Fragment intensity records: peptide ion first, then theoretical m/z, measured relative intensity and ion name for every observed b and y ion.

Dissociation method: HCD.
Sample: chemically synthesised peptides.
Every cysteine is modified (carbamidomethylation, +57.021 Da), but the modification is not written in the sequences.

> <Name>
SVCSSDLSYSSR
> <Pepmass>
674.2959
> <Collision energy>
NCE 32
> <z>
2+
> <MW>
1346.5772
mz intensity annotation
175.119 7.4 y1
187.108 26.6 b2
262.151 6.8 y2
347.138 16.1 b3
349.183 19.0 y3
434.170 0.9 b4
512.246 23.5 y4
581.246 12.4 y10++
599.278 69.0 y5
636.229 1.5 b6
712.362 57.1 y6
827.389 38.0 y7
914.421 74.3 y8
1001.453 100.0 y9
1161.484 88.0 y10

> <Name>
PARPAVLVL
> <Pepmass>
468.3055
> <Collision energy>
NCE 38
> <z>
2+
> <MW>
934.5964
mz intensity annotation
132.102 19.8 y1
169.097 3.5 b2
231.170 13.0 y2
247.148 5.0 b5++
296.682 10.7 b6++
325.198 18.2 b3
353.224 2.9 b7++
493.288 18.0 b5
592.357 98.1 b6
705.441 100.0 b7
804.509 8.9 b8

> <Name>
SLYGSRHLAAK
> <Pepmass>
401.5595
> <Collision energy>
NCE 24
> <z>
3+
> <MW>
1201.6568
mz intensity annotation
147.113 2.8 y1
201.123 8.9 b2
201.639 0.1 y4++
218.150 2.4 y2
270.169 0.1 y5++
289.187 1.7 y3
332.674 0.1 b6++
348.219 0.1 y6++
364.187 0.4 b3
391.735 1.0 y7++
402.271 0.5 y4
420.246 16.6 y8++
457.746 0.3 b8++
493.264 4.3 b9++
501.778 100.0 y9++
528.783 0.5 b10++
539.330 0.3 y5
558.320 5.1 y10++
664.341 0.1 b6
782.463 0.1 y7
801.400 0.2 b7
839.485 0.2 y8

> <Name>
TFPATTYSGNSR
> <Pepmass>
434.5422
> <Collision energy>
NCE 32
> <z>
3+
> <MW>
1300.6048
mz intensity annotation
175.119 19.2 y1
249.123 18.5 b2
260.627 3.7 y5++
262.151 9.7 y2
342.159 1.5 y6++
346.176 1.7 b3
376.194 12.8 y3
433.215 48.4 y4
520.247 100.0 y5
683.311 32.2 y6
784.358 5.9 y7

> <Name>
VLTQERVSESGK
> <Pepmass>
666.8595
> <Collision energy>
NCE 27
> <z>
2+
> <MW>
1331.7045
mz intensity annotation
147.113 26.8 y1
204.134 28.1 y2
213.160 39.4 b2
291.166 68.8 y3
314.207 9.2 b3
420.209 7.2 y4
507.241 16.7 y5
510.259 7.1 y9++
560.783 100.0 y10++
571.309 4.0 b5
606.309 6.7 y6
617.325 57.0 y11++
727.410 5.0 b6
762.410 11.3 y7
826.478 10.4 b7
891.453 15.5 y8
913.510 9.7 b8
1019.512 15.8 y9
1042.553 64.1 b9
1120.559 58.0 y10
1129.585 20.9 b10
1186.606 25.9 b11
1233.643 3.7 y11

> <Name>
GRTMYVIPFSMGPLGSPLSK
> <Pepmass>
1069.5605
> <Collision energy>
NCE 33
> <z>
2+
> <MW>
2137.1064
mz intensity annotation
147.113 10.1 y1
214.130 2.2 b2
234.145 36.9 y2
347.229 5.8 y3
444.282 73.3 y4
531.314 11.5 y5
588.335 19.6 y6
609.281 6.9 b5
708.350 27.7 b6
798.472 12.4 y8
821.434 100.0 b7
855.493 18.1 y9
986.534 4.8 y10
1065.555 8.4 b9
1073.566 6.4 y11
1152.587 8.0 b10
1283.628 9.2 b11
1317.687 26.8 y13
1340.649 15.2 b12
1430.771 2.3 y14
1550.786 4.7 b14
1607.807 2.5 b15
1694.839 5.7 b16

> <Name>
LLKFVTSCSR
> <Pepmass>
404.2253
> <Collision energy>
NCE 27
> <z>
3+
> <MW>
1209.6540
mz intensity annotation
175.119 6.6 y1
211.594 4.0 y3++
227.175 11.0 b2
255.110 9.5 y4++
262.151 18.5 y2
305.634 6.3 y5++
351.731 1.9 b6++
355.270 3.9 b3
422.182 48.9 y3
428.703 0.4 y7++
492.750 47.7 y8++
502.339 13.8 b4
509.214 100.0 y4
549.292 22.1 y9++
601.407 13.2 b5
610.261 60.8 y5
702.455 2.6 b6
709.330 26.2 y6
856.398 48.7 y7

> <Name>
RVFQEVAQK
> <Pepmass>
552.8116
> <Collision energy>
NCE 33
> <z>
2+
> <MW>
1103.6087
mz intensity annotation
147.113 33.7 y1
256.177 4.0 b2
266.156 3.5 b4++
275.171 14.8 y2
330.677 13.2 b5++
346.208 21.8 y3
380.211 9.8 b6++
403.245 6.5 b3
415.730 4.4 b7++
445.277 8.6 y4
531.304 16.2 b4
574.320 2.4 y5
660.346 98.4 b5
702.378 1.7 y6
759.415 63.8 b6
830.452 100.0 b7
849.446 3.5 y7
948.515 1.2 y8
958.510 51.2 b8

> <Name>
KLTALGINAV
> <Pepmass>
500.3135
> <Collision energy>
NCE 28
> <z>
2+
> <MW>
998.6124
mz intensity annotation
118.086 40.0 y1
189.123 44.5 y2
242.186 12.6 b2
303.166 13.6 y3
343.234 9.0 b3
349.234 5.7 b7++
406.255 14.8 b8++
414.271 10.4 b4
441.774 32.5 b9++
527.355 37.3 b5
584.377 58.4 b6
697.461 65.4 b7
811.504 100.0 b8
882.541 51.5 b9

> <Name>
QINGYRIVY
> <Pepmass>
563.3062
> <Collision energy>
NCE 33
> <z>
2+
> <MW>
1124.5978
mz intensity annotation
182.081 94.9 y1
281.150 3.4 y2
472.769 8.5 b8++
550.335 7.0 y4
713.398 8.5 y5
770.420 20.4 y6
884.462 100.0 y7
997.547 8.0 y8

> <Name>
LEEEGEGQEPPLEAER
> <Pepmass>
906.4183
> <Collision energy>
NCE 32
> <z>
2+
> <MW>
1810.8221
mz intensity annotation
175.119 8.3 y1
243.134 23.9 b2
304.162 2.8 y2
372.177 7.4 b3
375.199 12.6 y3
504.241 8.3 y4
558.241 3.3 b5
617.325 2.4 y5
687.283 3.3 b6
714.378 10.0 y6
744.305 1.0 b7
811.431 100.0 y7
872.363 1.5 b8
940.473 19.4 y8
1001.406 2.3 b9
1068.532 6.2 y9
1125.553 25.3 y10
1254.596 3.8 y11
1311.618 13.8 y12
1440.660 5.7 y13
1569.703 1.9 y14

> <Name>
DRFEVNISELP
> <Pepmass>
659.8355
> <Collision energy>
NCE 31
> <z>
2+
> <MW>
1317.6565
mz intensity annotation
116.071 63.9 y1
229.155 16.1 y2
381.182 5.7 b6++
437.725 9.3 b7++
481.241 4.4 b8++
548.246 4.6 b4
647.315 9.9 b5
761.358 33.4 b6
874.442 14.6 b7
961.474 6.8 b8
1090.516 100.0 b9
1203.600 29.9 b10

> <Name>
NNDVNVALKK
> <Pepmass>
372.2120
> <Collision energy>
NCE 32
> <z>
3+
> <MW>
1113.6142
mz intensity annotation
138.108 0.7 y2++
147.113 53.7 y1
194.650 5.5 y3++
229.093 16.7 b2
230.168 12.9 y4++
275.208 69.2 y2
279.702 13.8 y5++
336.724 30.7 y6++
344.120 22.4 b3
386.258 15.1 y7++
388.292 56.2 y3
443.188 9.2 b4
443.771 4.1 y8++
459.329 100.0 y4
557.231 3.8 b5
558.397 27.2 y5
672.440 37.3 y6
771.509 6.1 y7

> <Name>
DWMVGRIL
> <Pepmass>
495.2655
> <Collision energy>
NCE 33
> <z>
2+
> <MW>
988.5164
mz intensity annotation
132.102 16.4 y1
245.186 12.1 y2
302.114 67.4 b2
373.176 1.0 b6++
401.287 2.1 y3
433.154 6.2 b3
458.309 47.9 y4
557.377 69.8 y5
688.417 100.0 y6